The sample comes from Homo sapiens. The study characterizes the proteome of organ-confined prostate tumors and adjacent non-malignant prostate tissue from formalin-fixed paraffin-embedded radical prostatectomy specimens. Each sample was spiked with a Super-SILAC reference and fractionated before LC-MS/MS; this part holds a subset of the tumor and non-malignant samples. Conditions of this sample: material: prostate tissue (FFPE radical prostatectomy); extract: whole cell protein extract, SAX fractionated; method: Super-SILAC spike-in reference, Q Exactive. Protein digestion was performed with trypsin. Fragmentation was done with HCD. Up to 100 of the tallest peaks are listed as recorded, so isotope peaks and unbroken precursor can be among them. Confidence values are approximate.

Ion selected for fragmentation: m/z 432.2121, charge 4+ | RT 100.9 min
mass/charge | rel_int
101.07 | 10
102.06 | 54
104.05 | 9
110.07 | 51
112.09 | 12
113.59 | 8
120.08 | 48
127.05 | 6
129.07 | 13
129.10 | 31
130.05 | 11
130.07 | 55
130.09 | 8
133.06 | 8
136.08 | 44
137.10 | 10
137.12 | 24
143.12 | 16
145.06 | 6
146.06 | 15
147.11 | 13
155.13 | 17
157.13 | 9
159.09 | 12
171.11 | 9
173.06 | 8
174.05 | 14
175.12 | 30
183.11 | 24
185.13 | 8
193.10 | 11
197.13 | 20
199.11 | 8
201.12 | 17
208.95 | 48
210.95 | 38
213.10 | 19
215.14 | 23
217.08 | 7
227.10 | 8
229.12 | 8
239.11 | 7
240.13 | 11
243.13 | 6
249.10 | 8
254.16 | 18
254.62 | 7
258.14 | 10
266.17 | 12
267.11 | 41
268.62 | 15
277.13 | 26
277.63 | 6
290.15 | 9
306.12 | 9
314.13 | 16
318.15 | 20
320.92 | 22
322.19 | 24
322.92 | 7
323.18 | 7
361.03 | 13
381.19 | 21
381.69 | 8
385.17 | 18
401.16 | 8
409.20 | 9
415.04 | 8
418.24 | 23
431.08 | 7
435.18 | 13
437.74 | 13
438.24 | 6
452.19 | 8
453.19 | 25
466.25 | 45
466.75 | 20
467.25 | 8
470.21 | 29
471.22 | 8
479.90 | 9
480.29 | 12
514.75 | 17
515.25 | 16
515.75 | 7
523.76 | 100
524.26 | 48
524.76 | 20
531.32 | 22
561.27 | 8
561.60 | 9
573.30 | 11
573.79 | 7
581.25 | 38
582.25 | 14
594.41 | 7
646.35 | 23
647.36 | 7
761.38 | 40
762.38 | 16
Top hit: HEWQVN[Deamidated]GLDDIKDR
How sure: very strong, 99%
Modified residues: deamidation on N6; Chemical formula: C74H112N22O26; Error: +4.3 ppm; Share of listed intensity explained: 46%; Cleavages seen: 12 of 13; Protein match: Cofilin-2 (CFL2, Q9Y281); Position in protein: 133-146; Species: Homo sapiens; Neutral mass: 1724.819 Da
Ion assignments: 175.12 [y1] | 290.15 [y2] | 418.24 [y3] | 531.32 [y4] | 266.17 [y4^2] | 646.35 [y5] | 761.38 [y6] | 381.19 [y6^2] | 437.74 [y7^2] | 466.25 [y8^2] | 523.76 [y9^2] | 573.30 [y10^2] | 267.11 [b2] | 453.19 [b3] | 581.25 [b4] | 514.75 [y9-H2O^2] | 249.10 [b2-H2O] | 435.18 [b3-H2O] | 239.11 [a2] | 401.16 [int. N[Deamidated]GLD] | 101.07 [Imm-Q] | 102.06 [Imm-E] | 110.07 [Imm-H] | 112.09 [Imm-R-NH3] | 159.09 [Imm-W] | 381.69 [y6^2+i] | 438.24 [y7^2+i] | 466.75 [y8^2+i] | 467.25 [y8^2+2i] | 515.25 [y9-H2O^2+i] | 515.75 [y9-H2O^2+2i] | 524.26 [y9^2+i] | 524.76 [y9^2+2i] | 573.79 [y10^2+i] | 582.25 [b4+i] | 647.36 [y5+i] | 762.38 [y6+i]